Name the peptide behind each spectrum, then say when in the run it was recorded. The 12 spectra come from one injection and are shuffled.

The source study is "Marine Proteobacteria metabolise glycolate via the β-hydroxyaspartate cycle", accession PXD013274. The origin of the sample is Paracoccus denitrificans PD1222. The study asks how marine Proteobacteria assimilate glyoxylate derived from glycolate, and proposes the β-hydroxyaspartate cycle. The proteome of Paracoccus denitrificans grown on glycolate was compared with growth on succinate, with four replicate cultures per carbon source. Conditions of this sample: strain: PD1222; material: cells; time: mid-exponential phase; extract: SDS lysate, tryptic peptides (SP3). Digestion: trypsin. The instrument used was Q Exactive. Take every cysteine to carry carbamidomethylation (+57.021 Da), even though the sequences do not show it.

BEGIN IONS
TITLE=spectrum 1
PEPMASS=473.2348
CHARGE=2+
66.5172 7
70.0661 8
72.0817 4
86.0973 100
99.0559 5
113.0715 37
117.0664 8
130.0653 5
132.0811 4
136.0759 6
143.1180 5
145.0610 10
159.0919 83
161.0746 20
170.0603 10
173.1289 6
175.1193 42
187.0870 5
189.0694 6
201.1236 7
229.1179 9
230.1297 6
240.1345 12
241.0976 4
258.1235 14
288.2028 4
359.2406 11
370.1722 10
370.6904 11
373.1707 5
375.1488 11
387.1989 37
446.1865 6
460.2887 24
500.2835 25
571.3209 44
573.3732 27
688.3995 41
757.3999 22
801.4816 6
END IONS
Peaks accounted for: 175.1193: y1 +R | 387.1989: y3 +PD | 500.2835: y4 +I | 571.3209: y5 +A | 757.3999: y6 +W | 189.0694: b2 +GM | 375.1488: b3 +W | 446.1865: b4 +A | 370.1722: y3-17 | 370.6904: y6-17(2+) | 161.0746: a2 | 230.1297: internal WA-28 | 258.1235: internal WA | 70.0661: immonium P | 86.0973: immonium L/I | 159.0919: immonium W
Match: GMWAIPDR [0.99]
Another precursor seems to contribute: GSLDLTALR, charge 2, m/z 473.27; its peaks: 145.0610: b2 | 288.2028: y2 | 359.2406: y3 | 373.1707: b4 | 460.2887: y4 | 573.3732: y5 | 688.3995: y6 | 801.4816: y7
tR = 60.3 min

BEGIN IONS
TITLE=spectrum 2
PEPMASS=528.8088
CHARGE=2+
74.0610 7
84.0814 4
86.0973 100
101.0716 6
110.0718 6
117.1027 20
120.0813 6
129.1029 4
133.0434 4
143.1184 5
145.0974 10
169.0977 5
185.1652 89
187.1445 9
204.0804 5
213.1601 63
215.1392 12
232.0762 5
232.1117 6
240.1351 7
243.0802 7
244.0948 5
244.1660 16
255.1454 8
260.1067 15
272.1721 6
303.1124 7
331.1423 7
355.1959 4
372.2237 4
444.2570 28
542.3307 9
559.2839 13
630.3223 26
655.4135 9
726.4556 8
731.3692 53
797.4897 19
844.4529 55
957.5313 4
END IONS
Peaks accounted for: 272.1721: y2 +PR | 444.2570: y4 +TA | 559.2839: y5 +D | 630.3223: y6 +A | 731.3692: y7 +T | 844.4529: y8 +I | 213.1601: b2 +LV | 255.1454: y2-17 | 185.1652: a2 | 169.0977: internal AP | 187.1445: internal IT-28 | 215.1392: internal IT | 74.0610: immonium T | 86.0973: immonium L/I
Match: LVITADTAPR [0.99]
Another precursor seems to contribute: VCAALGIQPK, charge 2, m/z 528.80; its peaks: 244.1660: y2 | 260.1067: b2 | 331.1423: b3 | 372.2237: y3 | 542.3307: y5 | 655.4135: y6 | 726.4556: y7 | 797.4897: y8
tR = 38.3 min

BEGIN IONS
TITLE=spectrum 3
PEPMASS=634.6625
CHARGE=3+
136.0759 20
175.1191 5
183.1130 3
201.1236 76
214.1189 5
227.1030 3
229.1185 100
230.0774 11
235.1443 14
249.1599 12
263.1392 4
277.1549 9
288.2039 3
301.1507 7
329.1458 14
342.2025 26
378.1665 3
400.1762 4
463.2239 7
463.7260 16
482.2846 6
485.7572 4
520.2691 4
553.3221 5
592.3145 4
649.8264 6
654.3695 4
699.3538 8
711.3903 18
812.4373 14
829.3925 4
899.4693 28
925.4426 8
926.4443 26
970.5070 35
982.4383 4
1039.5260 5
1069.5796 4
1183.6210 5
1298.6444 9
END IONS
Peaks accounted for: 175.1191: y1 +R | 288.2039: y2 +L | 482.2846: y4 +GH | 553.3221: y5 +A | 654.3695: y6 +T | 711.3903: y7 +G | 812.4373: y8 +T | 899.4693: y9 +S | 970.5070: y10 +A | 485.7572: y10(2+) | 1069.5796: y11 +V | 1183.6210: y13 +GG | 592.3145: y13(2+) | 1298.6444: y14 +D | 649.8264: y14(2+) | 229.1185: b2 +DL | 342.2025: b3 +L | 201.1236: a2 | 214.1189: internal GGV | 230.0774: internal DGG | 235.1443: internal YV-28 | 249.1599: internal LY-28 | 263.1392: internal YV | 277.1549: internal LY | 329.1458: internal VDGG | 378.1665: internal YVD | 136.0759: immonium Y
Match: DLLYVDGGVASTGTAGHLR [0.99]
tR = 64.3 min

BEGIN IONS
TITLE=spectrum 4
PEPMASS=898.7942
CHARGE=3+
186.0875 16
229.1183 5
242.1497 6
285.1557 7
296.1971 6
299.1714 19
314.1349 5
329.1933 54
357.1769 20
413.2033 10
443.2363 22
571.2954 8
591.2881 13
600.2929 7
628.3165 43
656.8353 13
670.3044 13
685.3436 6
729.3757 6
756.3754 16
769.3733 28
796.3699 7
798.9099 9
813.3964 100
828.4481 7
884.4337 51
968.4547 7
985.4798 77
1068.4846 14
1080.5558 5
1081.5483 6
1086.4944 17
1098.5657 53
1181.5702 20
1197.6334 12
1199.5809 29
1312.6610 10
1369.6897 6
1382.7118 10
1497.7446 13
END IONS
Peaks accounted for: 329.1933: y3 +PGR | 443.2363: y4 +N | 571.2954: y5 +Q | 628.3165: y6 +G | 756.3754: y7 +Q | 813.3964: y8 +G | 884.4337: y9 +A | 985.4798: y10 +T | 1098.5657: y11 +L | 1197.6334: y12 +V | 1382.7118: y14 +GQ | 242.1497: b3 +AGI | 357.1769: b4 +D | 670.3044: b7 +PSE | 769.3733: b8 +V | 1086.4944: b11 +SET | 1199.5809: b12 +I | 1312.6610: b13 +L | 1369.6897: b14 +G | 1497.7446: b15 +Q | 796.3699: y8-17 | 968.4547: y10-17 | 1080.5558: y11-18 | 1081.5483: y11-17 | 1068.4846: b11-18 | 1181.5702: b12-18 | 186.0875: internal GQ | 229.1183: internal ID | 285.1557: internal GQV | 299.1714: internal LGQ | 314.1349: internal PSE | 413.2033: internal IDPS
Match: AGIDPSEVSETILGQVLTAGQGQNPGR [0.99]
tR = 128.9 min

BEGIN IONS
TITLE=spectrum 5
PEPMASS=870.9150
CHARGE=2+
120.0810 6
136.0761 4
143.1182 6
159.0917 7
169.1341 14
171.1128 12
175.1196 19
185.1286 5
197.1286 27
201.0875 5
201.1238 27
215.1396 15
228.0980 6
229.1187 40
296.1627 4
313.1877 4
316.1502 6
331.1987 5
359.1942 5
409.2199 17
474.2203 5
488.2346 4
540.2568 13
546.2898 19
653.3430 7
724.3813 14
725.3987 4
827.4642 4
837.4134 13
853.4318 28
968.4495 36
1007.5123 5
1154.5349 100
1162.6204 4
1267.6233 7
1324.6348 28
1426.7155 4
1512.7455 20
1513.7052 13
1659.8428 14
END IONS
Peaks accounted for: 175.1196: y1 +R | 409.2199: y3 +SF | 540.2568: y4 +M | 653.3430: y5 +L | 724.3813: y6 +A | 853.4318: y7 +E | 968.4495: y8 +D | 1154.5349: y9 +W | 1267.6233: y10 +I | 1324.6348: y11 +G | 229.1187: b2 +VE | 316.1502: b3 +S | 474.2203: b5 +TG | 201.1238: a2 | 143.1182: internal GI-28 | 171.1128: internal GI | 185.1286: internal AL | 201.0875: internal EA | 359.1942: internal STGI | 120.0810: immonium F | 159.0917: immonium W
Match: VESTGIWDEALMSFR [0.99]
tR = 113.0 min

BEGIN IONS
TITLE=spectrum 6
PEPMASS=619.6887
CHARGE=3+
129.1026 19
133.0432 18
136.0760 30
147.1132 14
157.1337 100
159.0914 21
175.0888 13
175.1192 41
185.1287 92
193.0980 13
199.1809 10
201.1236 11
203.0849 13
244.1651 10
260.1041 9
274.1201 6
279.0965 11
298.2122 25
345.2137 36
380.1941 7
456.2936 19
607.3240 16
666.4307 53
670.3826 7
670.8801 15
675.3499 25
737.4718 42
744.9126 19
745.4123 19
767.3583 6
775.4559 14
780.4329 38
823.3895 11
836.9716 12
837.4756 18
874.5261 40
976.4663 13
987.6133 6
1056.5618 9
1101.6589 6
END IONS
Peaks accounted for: 175.1192: y1 +R | 456.2936: y4 +PIA | 666.4307: y6 +PL | 737.4718: y7 +A | 874.5261: y8 +H | 987.6133: y9 +L | 1101.6589: y10 +N | 744.9126: y13(2+) +MQQ | 780.4329: y14(2+) +A | 836.9716: y15(2+) +L | 185.1287: b2 +AL | 298.2122: b3 +L | 670.8801: y12-17(2+) | 157.1337: a2 | 175.0888: internal AM-28 | 203.0849: internal AM | 745.4123: y13(2+) iso1 | 837.4756: y15(2+) iso1
Match: ALLAMQQNLHAPLPIAR [0.99]
Another precursor seems to contribute: EHLGGICLNWGCIPTK, charge 3, m/z 618.97; its peaks: 147.1132: y1 | 345.2137: y3 | 380.1941: b3 | 607.3240: b6 | 675.3499: y6
tR = 84.1 min

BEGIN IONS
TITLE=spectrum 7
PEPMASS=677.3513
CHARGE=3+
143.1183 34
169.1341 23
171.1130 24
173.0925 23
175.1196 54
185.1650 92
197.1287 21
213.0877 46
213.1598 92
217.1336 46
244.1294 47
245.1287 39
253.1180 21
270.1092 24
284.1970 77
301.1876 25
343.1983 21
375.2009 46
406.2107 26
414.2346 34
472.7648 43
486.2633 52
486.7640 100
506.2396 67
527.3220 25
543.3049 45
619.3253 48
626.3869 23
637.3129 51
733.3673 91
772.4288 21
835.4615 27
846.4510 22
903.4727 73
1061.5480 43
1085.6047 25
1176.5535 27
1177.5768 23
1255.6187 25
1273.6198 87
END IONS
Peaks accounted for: 175.1196: y1 +R | 375.2009: y3 +AE | 506.2396: y4 +M | 619.3253: y5 +L | 733.3673: y6 +N | 846.4510: y7 +L | 903.4727: y8 +G | 1061.5480: y10 +GT | 1273.6198: y12 +PD | 637.3129: y12(2+) | 213.1598: b2 +IV | 284.1970: b3 +A | 626.3869: b7 | 1255.6187: y12-18 | 185.1650: a2 | 143.1183: internal VA-28 | 171.1130: internal VA | 173.0925: internal TA | 213.0877: internal PD | 244.1294: internal TAA | 270.1092: internal PDG | 343.1983: internal AVTA
Match: IVAVTAAMPDGTGLNLMAER [0.99]
tR = 95.5 min

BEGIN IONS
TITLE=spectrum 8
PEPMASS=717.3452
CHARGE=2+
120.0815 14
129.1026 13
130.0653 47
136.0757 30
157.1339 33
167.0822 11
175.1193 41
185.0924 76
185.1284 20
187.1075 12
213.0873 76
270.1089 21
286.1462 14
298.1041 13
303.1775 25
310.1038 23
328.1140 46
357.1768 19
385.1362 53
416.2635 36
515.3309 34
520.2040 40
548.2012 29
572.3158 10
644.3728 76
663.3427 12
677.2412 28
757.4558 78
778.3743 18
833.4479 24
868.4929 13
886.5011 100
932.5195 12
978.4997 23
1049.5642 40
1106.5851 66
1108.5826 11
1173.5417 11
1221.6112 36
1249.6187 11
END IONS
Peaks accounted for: 175.1193: y1 +R | 303.1775: y2 +Q | 416.2635: y3 +L | 515.3309: y4 +V | 644.3728: y5 +E | 757.4558: y6 +I | 886.5011: y7 +E | 1049.5642: y8 +Y | 1106.5851: y9 +G | 1221.6112: y10 +D | 213.0873: b2 +DP | 328.1140: b3 +D | 385.1362: b4 +G | 548.2012: b5 +Y | 677.2412: b6 +E | 868.4929: y7-18 | 310.1038: b3-18 | 185.0924: a2 | 520.2040: a5 | 270.1089: internal PDG | 136.0757: immonium Y
Match: DPDGYEIEVLQR [0.90]
tR = 65.8 min

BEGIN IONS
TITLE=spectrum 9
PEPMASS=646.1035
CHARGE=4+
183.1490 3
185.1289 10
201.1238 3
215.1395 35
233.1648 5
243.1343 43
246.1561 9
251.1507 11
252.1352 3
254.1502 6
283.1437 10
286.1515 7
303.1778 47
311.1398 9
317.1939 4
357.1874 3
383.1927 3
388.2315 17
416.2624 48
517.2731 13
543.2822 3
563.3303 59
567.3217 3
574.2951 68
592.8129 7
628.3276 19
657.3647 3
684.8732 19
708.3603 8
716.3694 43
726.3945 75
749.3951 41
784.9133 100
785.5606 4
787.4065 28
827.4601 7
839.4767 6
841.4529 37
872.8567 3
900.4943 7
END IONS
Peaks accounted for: 246.1561: y2 +AR | 317.1939: y3 +A | 388.2315: y4 +A | 517.2731: y5 +E | 574.2951: y6 +G | 716.3694: y8 +AA | 787.4065: y9 +A | 900.4943: y10 +L | 251.1507: b2 +HL | 592.8129: b11(2+) | 628.3276: b12(2+) +A | 684.8732: b13(2+) +L | 749.3951: b14(2+) +E | 784.9133: b15(2+) +A | 841.4529: b16(2+) +L | 726.3945: y16-17(2+) | 185.1289: internal AL | 215.1395: internal LE-28 | 243.1343: internal LE
Match: HLGLVQAQEHAALEALLAAAGEAAAR [0.99]
tR = 120.3 min

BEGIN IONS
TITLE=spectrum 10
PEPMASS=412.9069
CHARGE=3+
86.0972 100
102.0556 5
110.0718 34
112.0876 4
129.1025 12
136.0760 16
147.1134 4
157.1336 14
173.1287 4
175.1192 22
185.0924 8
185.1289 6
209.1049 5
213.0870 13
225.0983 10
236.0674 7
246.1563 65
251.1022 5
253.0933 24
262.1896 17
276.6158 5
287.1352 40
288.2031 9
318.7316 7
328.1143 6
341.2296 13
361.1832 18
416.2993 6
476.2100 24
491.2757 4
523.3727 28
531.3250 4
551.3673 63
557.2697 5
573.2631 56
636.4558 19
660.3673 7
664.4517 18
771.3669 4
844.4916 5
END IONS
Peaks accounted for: 175.1192: y1 +R | 246.1563: y2 +A | 361.1832: y3 +D | 476.2100: y4 +D | 573.2631: y5 +P | 287.1352: y5(2+) | 185.1289: b2 +AI | 341.2296: b3 +R | 551.3673: b5 +PL | 664.4517: b6 +L | 157.1336: a2 | 523.3727: a5 | 636.4558: a6 | 185.0924: internal PD-28 | 213.0870: internal PD | 328.1143: internal PDD | 86.0972: immonium L/I | 112.0876: immonium R-17
Match: AIRPLLPDDAR [0.99]
tR = 42.4 min

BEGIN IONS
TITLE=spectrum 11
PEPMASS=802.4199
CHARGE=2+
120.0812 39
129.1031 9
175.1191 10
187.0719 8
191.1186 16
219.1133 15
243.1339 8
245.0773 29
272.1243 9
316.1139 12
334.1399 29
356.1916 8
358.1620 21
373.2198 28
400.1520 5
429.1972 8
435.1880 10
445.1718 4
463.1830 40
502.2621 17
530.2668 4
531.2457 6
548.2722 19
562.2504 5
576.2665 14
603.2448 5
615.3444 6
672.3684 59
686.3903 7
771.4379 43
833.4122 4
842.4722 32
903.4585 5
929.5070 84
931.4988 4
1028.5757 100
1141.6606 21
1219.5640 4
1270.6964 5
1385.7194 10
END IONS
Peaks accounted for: 175.1191: y1 +R | 373.2198: y3 +PT | 502.2621: y4 +E | 615.3444: y5 +I | 672.3684: y6 +G | 771.4379: y7 +V | 842.4722: y8 +A | 929.5070: y9 +S | 1028.5757: y10 +V | 1141.6606: y11 +I | 1270.6964: y12 +E | 1385.7194: y13 +D | 219.1133: b2 +FA | 334.1399: b3 +D | 463.1830: b4 +E | 576.2665: b5 +I | 833.4122: b8 +VSA | 356.1916: y3-17 | 445.1718: b4-18 | 191.1186: a2 | 435.1880: a4 | 548.2722: a5 | 187.0719: internal AD | 243.1339: internal EI | 245.0773: internal DE | 316.1139: internal ADE | 358.1620: internal DEI | 429.1972: internal ADEI | 120.0812: immonium F
Match: FADEIVSAVGIEPTR [0.99]
tR = 81.4 min

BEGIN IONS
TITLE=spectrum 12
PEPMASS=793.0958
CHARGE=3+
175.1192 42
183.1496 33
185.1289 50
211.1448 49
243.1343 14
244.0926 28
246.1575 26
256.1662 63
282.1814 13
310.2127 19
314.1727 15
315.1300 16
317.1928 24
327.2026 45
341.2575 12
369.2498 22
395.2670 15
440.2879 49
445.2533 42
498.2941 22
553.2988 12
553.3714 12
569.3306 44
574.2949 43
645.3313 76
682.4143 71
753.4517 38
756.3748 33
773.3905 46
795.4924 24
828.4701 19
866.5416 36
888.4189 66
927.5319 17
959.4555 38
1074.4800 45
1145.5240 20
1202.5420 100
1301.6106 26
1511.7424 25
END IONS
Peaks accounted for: 175.1192: y1 +R | 246.1575: y2 +A | 317.1928: y3 +A | 445.2533: y4 +Q | 574.2949: y5 +E | 645.3313: y6 +A | 773.3905: y7 +Q | 888.4189: y8 +D | 959.4555: y9 +A | 1074.4800: y10 +D | 1145.5240: y11 +A | 1202.5420: y12 +G | 1301.6106: y13 +V | 1511.7424: y15 +PL | 756.3748: y15(2+) | 185.1289: b2 +IA | 256.1662: b3 +A | 369.2498: b4 +L | 440.2879: b5 +A | 553.3714: b6 +L | 682.4143: b7 +E | 795.4924: b8 +I | 866.5416: b9 +A | 341.2575: a4 | 183.1496: internal PL-28 | 211.1448: internal PL | 243.1343: internal LE | 244.0926: internal DQ | 282.1814: internal IAP | 310.2127: internal PLV | 314.1727: internal ALE | 315.1300: internal ADQ | 327.2026: internal AALA | 395.2670: internal IAPL | 553.2988: internal PLVGAD
Match: IAALALEIAPLVGADADQAEQAAR [0.99]
tR = 117.5 min